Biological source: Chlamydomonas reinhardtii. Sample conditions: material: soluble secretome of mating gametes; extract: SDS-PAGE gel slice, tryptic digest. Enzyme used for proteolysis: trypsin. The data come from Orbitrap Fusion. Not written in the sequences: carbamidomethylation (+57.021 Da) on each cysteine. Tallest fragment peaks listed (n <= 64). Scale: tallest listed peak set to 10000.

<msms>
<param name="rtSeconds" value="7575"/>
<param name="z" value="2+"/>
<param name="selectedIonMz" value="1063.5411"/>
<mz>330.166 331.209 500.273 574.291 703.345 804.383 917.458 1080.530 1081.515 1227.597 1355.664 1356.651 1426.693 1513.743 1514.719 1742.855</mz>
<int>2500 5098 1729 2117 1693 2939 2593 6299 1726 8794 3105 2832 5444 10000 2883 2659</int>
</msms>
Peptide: VALTDLSAQFYLTEQDVGR, 99%
Modifications: none | Monoisotopic mass: 2125.0691 Da | Error: -0.7 ppm | Measured neutral mass: 2125.068 Da | Order not shown by the fragments: V1-D5, Q15-D16, V17-R19
Ions assigned:
int. LTD	330.166
y(3)	331.209
b(5)	500.273
y(5)	574.291
y(6)	703.345
y(7)	804.383
y(8)	917.458
y(9)	1080.530
y(10)	1227.597
y(11)	1355.664
y(12)	1426.693
y(13)	1513.743